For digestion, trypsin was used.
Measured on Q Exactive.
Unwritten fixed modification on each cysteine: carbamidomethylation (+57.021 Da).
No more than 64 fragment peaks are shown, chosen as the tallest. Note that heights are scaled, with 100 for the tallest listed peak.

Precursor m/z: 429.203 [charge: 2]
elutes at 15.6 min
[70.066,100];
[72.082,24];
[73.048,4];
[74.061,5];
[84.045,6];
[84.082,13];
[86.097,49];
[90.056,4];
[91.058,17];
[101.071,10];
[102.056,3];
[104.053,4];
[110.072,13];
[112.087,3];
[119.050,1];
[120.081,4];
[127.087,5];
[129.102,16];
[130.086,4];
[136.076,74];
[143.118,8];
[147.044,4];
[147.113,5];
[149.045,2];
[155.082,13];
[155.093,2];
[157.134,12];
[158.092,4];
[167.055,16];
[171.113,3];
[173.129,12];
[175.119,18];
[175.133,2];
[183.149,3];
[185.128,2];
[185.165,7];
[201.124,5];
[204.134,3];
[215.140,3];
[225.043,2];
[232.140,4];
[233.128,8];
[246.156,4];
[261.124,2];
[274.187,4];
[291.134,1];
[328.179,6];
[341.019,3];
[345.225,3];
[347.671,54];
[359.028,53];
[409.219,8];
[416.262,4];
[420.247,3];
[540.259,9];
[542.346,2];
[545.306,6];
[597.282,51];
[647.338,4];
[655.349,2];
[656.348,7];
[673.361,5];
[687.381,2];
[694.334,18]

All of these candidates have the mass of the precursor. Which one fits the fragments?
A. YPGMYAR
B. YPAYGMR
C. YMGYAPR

A = YPGMYAR. For the b and y ions, the match counts are 8 for A, 5 for B and 3 for C.

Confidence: 99%
What each peak is: 175.119 y1 +R; 246.156 y2 +A; 409.219 y3 +Y; 540.259 y4 +M; 597.282 y5 +G; 694.334 y6 +P; 347.671 y6²⁺; 261.124 b2 +YP; 158.092 y1-NH3; 233.128 a2; 127.087 int(PG-CO); 155.082 int(PG); 70.066 imm(P); 104.053 imm(M); 112.087 imm(R-NH3); 136.076 imm(Y)